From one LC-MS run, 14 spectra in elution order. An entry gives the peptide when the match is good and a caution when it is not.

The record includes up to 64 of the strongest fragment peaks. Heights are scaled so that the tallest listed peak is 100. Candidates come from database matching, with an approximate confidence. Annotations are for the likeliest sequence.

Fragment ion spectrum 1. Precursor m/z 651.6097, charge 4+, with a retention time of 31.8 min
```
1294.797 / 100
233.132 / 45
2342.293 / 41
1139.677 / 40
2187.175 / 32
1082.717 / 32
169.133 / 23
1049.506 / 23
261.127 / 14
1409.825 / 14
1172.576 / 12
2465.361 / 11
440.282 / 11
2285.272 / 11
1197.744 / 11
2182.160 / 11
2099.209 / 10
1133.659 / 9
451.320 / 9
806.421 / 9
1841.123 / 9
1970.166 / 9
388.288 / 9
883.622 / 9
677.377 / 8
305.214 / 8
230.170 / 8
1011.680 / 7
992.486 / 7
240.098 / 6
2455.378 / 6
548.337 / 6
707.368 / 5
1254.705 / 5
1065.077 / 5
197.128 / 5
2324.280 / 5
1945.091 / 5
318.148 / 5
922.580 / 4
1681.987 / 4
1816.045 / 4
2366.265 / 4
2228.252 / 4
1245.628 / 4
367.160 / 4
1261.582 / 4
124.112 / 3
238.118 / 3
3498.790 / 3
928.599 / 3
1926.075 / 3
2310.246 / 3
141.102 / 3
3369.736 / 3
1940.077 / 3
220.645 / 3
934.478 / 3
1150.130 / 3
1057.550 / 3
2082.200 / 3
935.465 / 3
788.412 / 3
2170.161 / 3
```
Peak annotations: {"451.320": "y1", "883.622": "y2", "1011.680": "y3", "1082.717": "y4", "1197.744": "y5", "1294.797": "y6", "1409.825": "y7", "261.127": "b2", "318.148": "b3", "2082.200": "y10-H2O", "197.128": "b2-CH4SO", "1245.628": "b9-CH4SO", "233.132": "a2", "677.377": "internal EK[TMTpro]D", "806.421": "internal EEK[TMTpro]D", "305.214": "cleaved tag"}
Leading candidate: M[Oxidation]LGGEEEK[TMTpro]DPDAQK[TMTpro]K[TMTpro]
Probability correct: 99%

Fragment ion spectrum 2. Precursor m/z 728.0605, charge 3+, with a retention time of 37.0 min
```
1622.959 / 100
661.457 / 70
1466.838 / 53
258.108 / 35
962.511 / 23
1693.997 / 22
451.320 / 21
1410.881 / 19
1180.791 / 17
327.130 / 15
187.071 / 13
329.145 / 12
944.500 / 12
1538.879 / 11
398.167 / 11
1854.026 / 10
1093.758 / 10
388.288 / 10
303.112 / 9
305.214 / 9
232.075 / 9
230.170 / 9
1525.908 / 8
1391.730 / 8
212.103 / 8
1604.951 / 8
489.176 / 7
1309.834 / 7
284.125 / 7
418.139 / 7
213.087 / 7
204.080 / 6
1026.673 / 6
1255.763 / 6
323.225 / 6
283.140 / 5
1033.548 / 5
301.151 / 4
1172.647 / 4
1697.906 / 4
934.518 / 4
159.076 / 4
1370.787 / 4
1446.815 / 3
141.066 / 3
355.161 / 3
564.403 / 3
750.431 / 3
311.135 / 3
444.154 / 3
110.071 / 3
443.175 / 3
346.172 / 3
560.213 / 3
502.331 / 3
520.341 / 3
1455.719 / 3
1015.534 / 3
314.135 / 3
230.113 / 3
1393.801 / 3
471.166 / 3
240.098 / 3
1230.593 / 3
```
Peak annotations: {"451.320": "y1", "564.403": "y2", "661.457": "y3", "1093.758": "y4", "1180.791": "y5", "1309.834": "y6", "1410.881": "y7", "1525.908": "y8", "1622.959": "y9", "1693.997": "y10", "1854.026": "y11", "187.071": "b2", "258.108": "b3", "329.145": "b4", "489.176": "b5", "560.213": "b6", "1604.951": "y9-H2O", "240.098": "b3-H2O", "311.135": "b4-H2O", "471.166": "b5-H2O", "159.076": "a2", "230.113": "a3", "301.151": "a4", "204.080": "internal AC[Carbamidomethyl]-CO", "213.087": "internal PD", "232.075": "internal AC[Carbamidomethyl]", "284.125": "internal APD", "303.112": "internal AAC[Carbamidomethyl]", "314.135": "internal PDT", "418.139": "internal DAAC[Carbamidomethyl]", "443.175": "internal PDTE", "444.154": "internal C[Carbamidomethyl]APD", "502.331": "internal SK[TMTpro]-H2O", "520.341": "internal SK[TMTpro]", "750.431": "internal TESK[TMTpro]", "962.511": "internal PDTESK[TMTpro]", "305.214": "cleaved tag"}
Leading candidate: ADAAC[Carbamidomethyl]APDTESK[TMTpro]PIK[TMTpro]
Probability correct: 99%

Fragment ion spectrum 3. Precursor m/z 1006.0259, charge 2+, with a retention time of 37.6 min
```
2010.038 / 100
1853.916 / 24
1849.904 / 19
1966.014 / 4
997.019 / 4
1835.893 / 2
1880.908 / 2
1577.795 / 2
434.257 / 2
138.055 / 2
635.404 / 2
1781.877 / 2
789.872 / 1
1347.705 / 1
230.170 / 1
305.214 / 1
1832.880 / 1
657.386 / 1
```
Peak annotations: {"635.404": "y3", "1577.795": "y13", "434.257": "b1", "997.019": "precursor-H2O++", "305.214": "cleaved tag"}
Leading candidate: [TMTpro]-ETESSSASAVTPSK[TMTpro] with a sodium ion in place of a proton (+21.982 Da) (unlocalised)
Probability correct: 40%

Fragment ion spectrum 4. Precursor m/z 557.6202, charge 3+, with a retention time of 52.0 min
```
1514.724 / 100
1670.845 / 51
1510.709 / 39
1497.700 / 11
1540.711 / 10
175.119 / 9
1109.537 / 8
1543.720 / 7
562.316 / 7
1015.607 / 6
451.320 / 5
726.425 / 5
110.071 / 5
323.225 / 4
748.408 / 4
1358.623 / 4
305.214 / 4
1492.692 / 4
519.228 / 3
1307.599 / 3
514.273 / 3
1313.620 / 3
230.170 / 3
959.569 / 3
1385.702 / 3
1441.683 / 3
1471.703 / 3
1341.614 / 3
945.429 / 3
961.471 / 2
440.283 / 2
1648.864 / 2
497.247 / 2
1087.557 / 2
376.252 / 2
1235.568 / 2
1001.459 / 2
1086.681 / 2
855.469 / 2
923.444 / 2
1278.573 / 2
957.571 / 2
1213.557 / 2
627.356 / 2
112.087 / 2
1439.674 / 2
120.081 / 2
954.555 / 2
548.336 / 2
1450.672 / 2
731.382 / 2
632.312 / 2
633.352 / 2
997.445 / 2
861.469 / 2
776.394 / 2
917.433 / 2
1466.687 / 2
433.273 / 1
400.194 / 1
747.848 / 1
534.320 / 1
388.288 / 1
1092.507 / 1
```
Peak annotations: {"175.119": "y1", "514.273": "y4", "627.356": "y5", "726.425": "y6", "1109.537": "y9", "376.252": "b1", "433.273": "b2", "562.316": "b3", "945.429": "b6", "400.194": "y3-NH3", "497.247": "y4-NH3", "961.471": "y8-NH3", "1092.507": "y9-NH3", "1278.573": "y11-NH3", "776.394": "b5-H2O", "534.320": "a3", "917.433": "a6", "1670.845": "precursor", "112.087": "Imm-R-NH3", "305.214": "cleaved tag"}
Leading candidate: [TMTpro]-AGEMTEVLPNQR plus a sodium ion in place of a proton (+21.982 Da), site not determined
Probability correct: 40%

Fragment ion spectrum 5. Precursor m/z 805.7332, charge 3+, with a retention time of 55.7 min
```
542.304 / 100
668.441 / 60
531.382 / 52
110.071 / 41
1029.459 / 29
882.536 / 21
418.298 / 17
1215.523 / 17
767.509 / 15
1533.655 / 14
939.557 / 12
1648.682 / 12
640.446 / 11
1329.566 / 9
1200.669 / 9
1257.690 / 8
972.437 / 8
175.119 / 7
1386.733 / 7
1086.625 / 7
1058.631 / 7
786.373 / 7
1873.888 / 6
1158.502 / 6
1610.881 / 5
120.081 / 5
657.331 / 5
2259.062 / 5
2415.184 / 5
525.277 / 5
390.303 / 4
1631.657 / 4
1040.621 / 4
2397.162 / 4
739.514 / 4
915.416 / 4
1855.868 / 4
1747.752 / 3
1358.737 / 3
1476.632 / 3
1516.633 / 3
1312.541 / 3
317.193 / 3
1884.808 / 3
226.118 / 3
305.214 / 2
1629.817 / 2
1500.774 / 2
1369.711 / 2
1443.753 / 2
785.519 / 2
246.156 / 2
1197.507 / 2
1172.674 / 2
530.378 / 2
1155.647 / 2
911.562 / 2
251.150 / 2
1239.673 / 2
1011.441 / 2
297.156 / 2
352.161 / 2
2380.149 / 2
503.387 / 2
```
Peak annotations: {"175.119": "y1", "246.156": "y2", "317.193": "y3", "542.304": "y5", "657.331": "y6", "786.373": "y7", "915.416": "y8", "972.437": "y9", "1029.459": "y10", "1158.502": "y11", "1215.523": "y12", "1329.566": "y13", "1476.632": "y14", "1533.655": "y15", "1648.682": "y16", "1747.752": "y17", "1884.808": "y18", "418.298": "b1", "531.382": "b2", "668.441": "b3", "767.509": "b4", "882.536": "b5", "939.557": "b6", "1086.625": "b7", "1200.669": "b8", "1257.690": "b9", "1386.733": "b10", "1443.753": "b11", "1500.774": "b12", "1629.817": "b13", "1873.888": "b15", "525.277": "y5-NH3", "1011.441": "y10-H2O", "1197.507": "y12-H2O", "1312.541": "y13-NH3", "1516.633": "y15-NH3", "1631.657": "y16-NH3", "1239.673": "b9-H2O", "1369.711": "b10-NH3", "1855.868": "b15-H2O", "390.303": "a1", "503.387": "a2", "640.446": "a3", "739.514": "a4", "911.562": "a6", "1058.631": "a7", "1172.674": "a8", "1358.737": "a10", "2415.184": "precursor", "226.118": "internal PQ", "251.150": "internal LH", "297.156": "internal PQA", "352.161": "internal HVN[Deamidated]", "110.071": "Imm-H", "120.081": "Imm-F", "305.214": "cleaved tag"}
Leading candidate: [TMTpro]-ILHVN[Deamidated]GFNGEGGEEDPQAAR
Probability correct: 99%

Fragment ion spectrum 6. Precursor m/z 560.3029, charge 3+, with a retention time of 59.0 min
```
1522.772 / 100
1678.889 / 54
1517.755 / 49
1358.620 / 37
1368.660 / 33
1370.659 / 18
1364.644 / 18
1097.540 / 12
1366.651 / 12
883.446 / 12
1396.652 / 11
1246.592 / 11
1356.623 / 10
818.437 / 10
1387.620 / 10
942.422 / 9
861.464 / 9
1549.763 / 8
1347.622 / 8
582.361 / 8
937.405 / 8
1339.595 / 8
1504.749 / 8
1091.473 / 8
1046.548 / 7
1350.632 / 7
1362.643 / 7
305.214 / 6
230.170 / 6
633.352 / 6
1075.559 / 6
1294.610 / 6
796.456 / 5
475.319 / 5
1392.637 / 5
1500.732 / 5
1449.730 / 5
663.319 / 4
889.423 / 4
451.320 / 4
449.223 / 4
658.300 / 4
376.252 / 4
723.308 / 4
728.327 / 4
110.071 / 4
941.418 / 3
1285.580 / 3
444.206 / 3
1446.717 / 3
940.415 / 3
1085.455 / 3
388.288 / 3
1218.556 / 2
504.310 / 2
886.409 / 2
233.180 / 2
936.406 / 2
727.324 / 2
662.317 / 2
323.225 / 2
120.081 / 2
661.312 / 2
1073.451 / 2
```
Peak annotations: {"451.320": "y1", "582.361": "y2", "818.437": "y4", "1046.548": "y6", "376.252": "b1", "504.310": "b2", "633.352": "b3", "861.464": "b5", "1097.540": "b7", "1678.889": "precursor", "305.214": "cleaved tag"}
Leading candidate: [TMTpro]-AQELDVDMK[TMTpro] with a sodium ion in place of a proton (+21.982 Da) (unlocalised)
Probability correct: 40%

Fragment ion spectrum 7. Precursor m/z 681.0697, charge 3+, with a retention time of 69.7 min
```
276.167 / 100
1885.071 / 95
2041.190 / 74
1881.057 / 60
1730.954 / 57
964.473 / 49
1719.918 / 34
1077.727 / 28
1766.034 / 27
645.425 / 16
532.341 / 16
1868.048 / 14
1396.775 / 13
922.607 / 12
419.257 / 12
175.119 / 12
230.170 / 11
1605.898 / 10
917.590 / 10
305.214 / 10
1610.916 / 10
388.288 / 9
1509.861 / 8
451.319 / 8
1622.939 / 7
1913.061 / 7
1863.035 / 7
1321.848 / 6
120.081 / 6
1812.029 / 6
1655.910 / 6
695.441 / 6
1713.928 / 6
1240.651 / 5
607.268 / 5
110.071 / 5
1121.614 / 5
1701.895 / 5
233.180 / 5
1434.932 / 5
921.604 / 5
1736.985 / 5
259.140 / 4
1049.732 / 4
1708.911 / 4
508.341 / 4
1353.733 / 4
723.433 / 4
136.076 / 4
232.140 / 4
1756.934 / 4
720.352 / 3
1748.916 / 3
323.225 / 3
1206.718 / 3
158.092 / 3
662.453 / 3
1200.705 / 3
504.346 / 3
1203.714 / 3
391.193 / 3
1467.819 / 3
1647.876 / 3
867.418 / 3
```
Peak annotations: {"175.119": "y1", "276.167": "y2", "391.193": "y3", "607.268": "y5", "720.352": "y6", "867.418": "y7", "964.473": "y8", "1396.775": "y9", "1509.861": "y10", "1622.939": "y11", "419.257": "b1", "532.341": "b2", "645.425": "b3", "1077.727": "b4", "1321.848": "b6", "1434.932": "b7", "1766.034": "b10", "158.092": "y1-NH3", "259.140": "y2-NH3", "504.346": "a2", "1049.732": "a4", "2041.190": "precursor", "120.081": "Imm-F", "305.214": "cleaved tag"}
Leading candidate: [TMTpro]-NLIK[TMTpro]PFLSEDTR
Probability correct: 99%

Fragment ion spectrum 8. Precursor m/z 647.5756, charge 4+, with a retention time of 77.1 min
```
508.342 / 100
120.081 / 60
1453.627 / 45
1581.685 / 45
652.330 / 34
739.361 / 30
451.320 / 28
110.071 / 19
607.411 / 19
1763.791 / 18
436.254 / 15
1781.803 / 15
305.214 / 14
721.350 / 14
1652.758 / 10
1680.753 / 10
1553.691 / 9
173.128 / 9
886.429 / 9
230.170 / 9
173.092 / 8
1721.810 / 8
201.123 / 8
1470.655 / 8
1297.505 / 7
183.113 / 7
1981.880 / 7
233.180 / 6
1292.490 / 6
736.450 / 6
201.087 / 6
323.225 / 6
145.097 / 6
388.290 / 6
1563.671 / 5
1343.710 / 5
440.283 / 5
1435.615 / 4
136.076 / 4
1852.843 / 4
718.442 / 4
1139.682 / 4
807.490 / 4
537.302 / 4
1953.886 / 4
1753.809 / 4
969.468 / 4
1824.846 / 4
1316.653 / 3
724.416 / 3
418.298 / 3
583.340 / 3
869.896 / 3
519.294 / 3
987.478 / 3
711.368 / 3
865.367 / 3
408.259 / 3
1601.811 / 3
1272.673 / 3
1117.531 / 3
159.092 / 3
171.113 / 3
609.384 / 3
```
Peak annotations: {"451.320": "y1", "508.342": "y2", "607.411": "y3", "736.450": "y4", "807.490": "y5", "1272.673": "y9", "1343.710": "y10", "436.254": "b1", "537.302": "b2", "652.330": "b3", "739.361": "b4", "886.429": "b5", "987.478": "b6", "718.442": "y4-H2O", "519.294": "b2-H2O", "721.350": "b4-H2O", "969.468": "b6-H2O", "1563.671": "b11-NH3", "408.259": "a1", "711.368": "a4", "145.097": "internal TA-CO", "173.092": "internal TA", "173.128": "internal VT-CO", "183.113": "internal VT-H2O", "201.087": "internal AE", "201.123": "internal VT", "120.081": "Imm-F", "305.214": "cleaved tag"}
Leading candidate: [TMTpro]-MTDSFTEQADQVTAEVGK[TMTpro] with a sodium ion in place of a proton (+21.982 Da); the site is not settled
Probability correct: 90%

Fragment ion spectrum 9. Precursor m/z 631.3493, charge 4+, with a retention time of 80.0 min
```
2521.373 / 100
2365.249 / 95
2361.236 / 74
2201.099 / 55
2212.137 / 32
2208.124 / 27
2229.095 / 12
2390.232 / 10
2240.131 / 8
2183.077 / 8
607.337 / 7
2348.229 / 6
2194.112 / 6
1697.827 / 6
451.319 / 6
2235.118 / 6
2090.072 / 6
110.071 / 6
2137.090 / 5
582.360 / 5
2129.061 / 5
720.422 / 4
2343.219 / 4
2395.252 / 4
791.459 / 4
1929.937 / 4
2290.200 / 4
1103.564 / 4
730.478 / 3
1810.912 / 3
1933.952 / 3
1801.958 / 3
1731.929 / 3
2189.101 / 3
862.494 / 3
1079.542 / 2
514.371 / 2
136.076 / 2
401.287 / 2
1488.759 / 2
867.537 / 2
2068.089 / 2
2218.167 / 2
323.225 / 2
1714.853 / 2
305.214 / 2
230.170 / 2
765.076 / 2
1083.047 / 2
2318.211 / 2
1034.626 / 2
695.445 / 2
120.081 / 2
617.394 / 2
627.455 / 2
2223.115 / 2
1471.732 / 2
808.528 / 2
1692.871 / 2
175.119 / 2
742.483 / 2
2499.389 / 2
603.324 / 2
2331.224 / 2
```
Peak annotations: no assignments
Leading candidate: unidentified

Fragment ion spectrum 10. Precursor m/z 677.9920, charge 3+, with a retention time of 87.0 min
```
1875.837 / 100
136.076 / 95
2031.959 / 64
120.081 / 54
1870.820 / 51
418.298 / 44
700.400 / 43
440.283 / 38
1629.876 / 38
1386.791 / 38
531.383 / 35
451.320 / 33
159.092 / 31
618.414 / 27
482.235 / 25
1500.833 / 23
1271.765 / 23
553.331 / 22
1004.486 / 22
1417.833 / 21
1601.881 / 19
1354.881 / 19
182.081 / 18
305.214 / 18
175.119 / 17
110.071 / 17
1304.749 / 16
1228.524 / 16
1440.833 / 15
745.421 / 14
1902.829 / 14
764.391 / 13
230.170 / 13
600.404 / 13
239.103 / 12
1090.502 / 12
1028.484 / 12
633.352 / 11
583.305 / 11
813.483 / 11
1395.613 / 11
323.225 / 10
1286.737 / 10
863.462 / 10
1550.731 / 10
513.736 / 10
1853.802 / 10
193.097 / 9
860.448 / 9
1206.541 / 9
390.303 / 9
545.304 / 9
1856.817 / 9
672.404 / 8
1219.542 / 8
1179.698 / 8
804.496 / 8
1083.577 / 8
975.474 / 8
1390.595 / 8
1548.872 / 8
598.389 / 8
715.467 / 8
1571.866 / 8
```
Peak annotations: no assignments
Leading candidate: no peptide assigned

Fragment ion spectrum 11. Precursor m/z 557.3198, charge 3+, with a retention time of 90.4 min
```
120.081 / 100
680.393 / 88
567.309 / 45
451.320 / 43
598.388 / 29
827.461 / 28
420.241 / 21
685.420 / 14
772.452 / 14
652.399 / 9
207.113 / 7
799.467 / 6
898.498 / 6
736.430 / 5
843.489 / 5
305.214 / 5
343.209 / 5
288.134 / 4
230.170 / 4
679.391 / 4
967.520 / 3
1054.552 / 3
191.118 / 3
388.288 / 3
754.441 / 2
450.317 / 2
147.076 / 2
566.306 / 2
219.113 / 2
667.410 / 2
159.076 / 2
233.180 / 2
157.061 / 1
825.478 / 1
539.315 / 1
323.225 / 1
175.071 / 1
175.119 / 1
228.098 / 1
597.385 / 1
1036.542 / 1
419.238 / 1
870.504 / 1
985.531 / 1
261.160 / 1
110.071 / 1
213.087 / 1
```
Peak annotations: {"451.320": "y1", "598.388": "y2", "685.420": "y3", "772.452": "y4", "843.489": "y5", "420.241": "b1", "567.309": "b2", "680.393": "b3", "827.461": "b4", "898.498": "b5", "985.531": "b6", "667.410": "y3-H2O", "754.441": "y4-H2O", "825.478": "y5-H2O", "967.520": "b6-H2O", "1054.552": "b7-H2O", "539.315": "a2", "652.399": "a3", "799.467": "a4", "870.504": "a5", "147.076": "internal SS-CO", "157.061": "internal SS-H2O", "159.076": "internal AS", "175.071": "internal SS", "191.118": "internal FA-CO", "219.113": "internal FA", "261.160": "internal FL", "120.081": "Imm-F", "305.214": "cleaved tag"}
Leading candidate: [TMTpro]-N[Deamidated]FLFASSFK[TMTpro]
Probability correct: 99%

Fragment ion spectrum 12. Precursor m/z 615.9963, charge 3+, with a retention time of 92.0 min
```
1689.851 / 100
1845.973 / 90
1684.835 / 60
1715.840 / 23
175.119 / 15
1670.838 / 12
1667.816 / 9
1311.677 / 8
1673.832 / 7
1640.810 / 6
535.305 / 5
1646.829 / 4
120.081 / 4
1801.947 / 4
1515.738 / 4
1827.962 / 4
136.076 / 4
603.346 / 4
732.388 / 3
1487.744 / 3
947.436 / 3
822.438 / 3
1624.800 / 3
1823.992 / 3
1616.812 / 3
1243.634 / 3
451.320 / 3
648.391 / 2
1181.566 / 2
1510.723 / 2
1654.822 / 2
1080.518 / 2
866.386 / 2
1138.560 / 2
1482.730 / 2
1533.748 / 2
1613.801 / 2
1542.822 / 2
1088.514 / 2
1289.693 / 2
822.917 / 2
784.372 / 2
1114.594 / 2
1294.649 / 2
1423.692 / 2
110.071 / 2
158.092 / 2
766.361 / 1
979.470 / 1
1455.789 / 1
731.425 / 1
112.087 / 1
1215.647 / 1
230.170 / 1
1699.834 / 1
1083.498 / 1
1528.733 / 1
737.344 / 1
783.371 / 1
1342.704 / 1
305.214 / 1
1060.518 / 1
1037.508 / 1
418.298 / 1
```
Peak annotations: {"175.119": "y1", "603.346": "y5", "732.388": "y6", "1311.677": "y11", "535.305": "b2", "648.391": "b3", "1114.594": "b7", "1243.634": "b8", "1342.704": "b9", "1455.789": "b10", "1542.822": "b11", "158.092": "y1-NH3", "866.386": "y7-NH3", "979.470": "y8-NH3", "1080.518": "y9-NH3", "1181.566": "y10-NH3", "1294.649": "y11-NH3", "1423.692": "y12-NH3", "731.425": "b4-H2O", "1215.647": "a8", "1845.973": "precursor", "112.087": "Imm-R-NH3", "305.214": "cleaved tag"}
Leading candidate: [TMTpro]-TELTTLEEVLSER with a sodium ion in place of a proton (+21.982 Da) (unlocalised)
Probability correct: 40%

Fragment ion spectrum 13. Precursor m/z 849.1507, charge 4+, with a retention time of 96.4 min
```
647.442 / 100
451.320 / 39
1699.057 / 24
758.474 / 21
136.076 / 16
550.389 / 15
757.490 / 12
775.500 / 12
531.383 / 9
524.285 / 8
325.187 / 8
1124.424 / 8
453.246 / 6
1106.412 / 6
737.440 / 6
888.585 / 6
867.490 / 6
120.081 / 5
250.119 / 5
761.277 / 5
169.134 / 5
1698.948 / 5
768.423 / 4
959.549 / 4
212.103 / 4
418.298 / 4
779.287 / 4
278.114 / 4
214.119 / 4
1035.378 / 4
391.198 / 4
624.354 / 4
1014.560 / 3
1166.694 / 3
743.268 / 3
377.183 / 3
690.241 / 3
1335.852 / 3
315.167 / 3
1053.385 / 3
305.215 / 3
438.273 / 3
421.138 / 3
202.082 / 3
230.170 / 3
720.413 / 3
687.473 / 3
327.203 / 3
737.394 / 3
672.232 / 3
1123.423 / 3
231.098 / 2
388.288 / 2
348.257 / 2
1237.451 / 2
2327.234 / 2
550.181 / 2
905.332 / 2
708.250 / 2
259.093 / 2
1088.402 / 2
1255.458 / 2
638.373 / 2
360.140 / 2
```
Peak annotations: {"451.320": "y1", "550.389": "y2", "647.442": "y3", "775.500": "y4", "888.585": "y5", "421.138": "b4", "550.181": "b5", "708.250": "b7", "779.287": "b8", "1123.423": "b12", "757.490": "y4-H2O", "758.474": "y4-NH3", "690.241": "b7-H2O", "761.277": "b8-H2O", "905.332": "b10-H2O", "278.114": "a3", "202.082": "internal SN", "214.119": "internal VN", "231.098": "internal TE", "259.093": "internal EE", "315.167": "internal SNL", "325.187": "internal QPV", "327.203": "internal NLV", "360.140": "internal TEE", "377.183": "internal VNY", "391.198": "internal NYI", "438.273": "internal IQPV", "136.076": "Imm-Y", "305.215": "cleaved tag"}
Leading candidate: SSMDEGTAGSEAMATEEMSNLVNYIQPVK[TMTpro]
Probability correct: 90%

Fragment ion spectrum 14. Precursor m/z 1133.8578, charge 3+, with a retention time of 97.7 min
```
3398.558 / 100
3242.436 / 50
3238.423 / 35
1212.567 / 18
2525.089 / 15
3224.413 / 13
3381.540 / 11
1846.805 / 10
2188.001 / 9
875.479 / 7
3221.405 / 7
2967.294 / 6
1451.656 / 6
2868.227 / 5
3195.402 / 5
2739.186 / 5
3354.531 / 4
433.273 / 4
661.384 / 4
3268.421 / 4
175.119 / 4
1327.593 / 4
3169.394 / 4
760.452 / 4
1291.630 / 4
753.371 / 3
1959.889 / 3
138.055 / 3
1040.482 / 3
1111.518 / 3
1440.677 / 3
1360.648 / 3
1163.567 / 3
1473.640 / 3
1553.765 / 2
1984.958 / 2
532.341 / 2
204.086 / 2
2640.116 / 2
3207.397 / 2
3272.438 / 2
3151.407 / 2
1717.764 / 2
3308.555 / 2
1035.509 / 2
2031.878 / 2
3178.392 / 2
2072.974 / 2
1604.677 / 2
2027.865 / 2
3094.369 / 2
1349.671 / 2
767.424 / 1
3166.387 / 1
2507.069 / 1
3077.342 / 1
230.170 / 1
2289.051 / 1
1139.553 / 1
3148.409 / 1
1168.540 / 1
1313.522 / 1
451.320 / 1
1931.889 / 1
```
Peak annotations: no assignments
Leading candidate: no confident match

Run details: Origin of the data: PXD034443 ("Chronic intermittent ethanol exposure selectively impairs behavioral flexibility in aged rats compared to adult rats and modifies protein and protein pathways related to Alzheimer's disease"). The sample derives from Rattus norvegicus. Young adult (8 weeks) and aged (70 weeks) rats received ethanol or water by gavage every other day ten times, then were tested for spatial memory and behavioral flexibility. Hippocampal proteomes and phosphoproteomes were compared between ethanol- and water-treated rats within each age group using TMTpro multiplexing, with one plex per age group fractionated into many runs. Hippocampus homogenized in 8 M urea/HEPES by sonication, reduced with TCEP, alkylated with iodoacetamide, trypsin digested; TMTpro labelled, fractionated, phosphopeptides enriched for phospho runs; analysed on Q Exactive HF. Experimental condition: material: hippocampus; time: young adult (8 weeks old at start); tmt mix: ethanol gavage and water gavage rats; fraction: 17. The digest was prepared with trypsin. The instrument was Q Exactive HF.